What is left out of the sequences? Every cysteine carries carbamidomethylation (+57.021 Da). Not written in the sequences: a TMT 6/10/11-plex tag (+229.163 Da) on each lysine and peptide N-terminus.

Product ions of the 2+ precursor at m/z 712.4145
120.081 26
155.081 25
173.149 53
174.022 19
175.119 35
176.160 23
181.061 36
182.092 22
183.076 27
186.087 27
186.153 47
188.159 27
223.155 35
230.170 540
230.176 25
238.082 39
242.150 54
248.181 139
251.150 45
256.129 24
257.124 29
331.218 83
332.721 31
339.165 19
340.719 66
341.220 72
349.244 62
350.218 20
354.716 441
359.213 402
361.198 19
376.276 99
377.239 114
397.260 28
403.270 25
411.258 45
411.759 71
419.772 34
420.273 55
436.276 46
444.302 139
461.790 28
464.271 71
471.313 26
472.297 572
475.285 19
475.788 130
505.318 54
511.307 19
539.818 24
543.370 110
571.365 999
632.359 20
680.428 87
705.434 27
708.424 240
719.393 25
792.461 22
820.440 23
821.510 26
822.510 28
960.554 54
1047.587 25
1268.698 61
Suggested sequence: FSPASTVEK 0.90
Mods: only the fixed ones; Elemental formula: C59[13C]8H108N12[15N]2O19; Backbone bonds with an ion: 7 of 8; From protein: UDP-glucuronosyltransferase 2A1 (Ugt2a1, P36510); Location: 173-181; Protein's organism: Rattus norvegicus; Order not fixed by the main ion series: P3-A4
Fragment ions:
ion	m/z
imm. F	120.081
tag ion	230.170
a(1)	349.244
y(1)	376.276
b(1)	377.239
a(2)	436.276
b(2)	464.271
y(2)	505.318
b(4)	632.359
y(4)	705.434
b(5)	719.393
y(5)	792.461
b(6)	820.440
y(7)	960.554
y(8)	1047.587

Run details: The sample was sourced from Rattus norvegicus. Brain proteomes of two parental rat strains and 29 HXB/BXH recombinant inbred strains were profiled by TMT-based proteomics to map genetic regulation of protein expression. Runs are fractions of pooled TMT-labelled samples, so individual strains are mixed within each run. Experimental condition: material: whole brain. Protease: trypsin. Instrument = Orbitrap Fusion; fragmentation = HCD.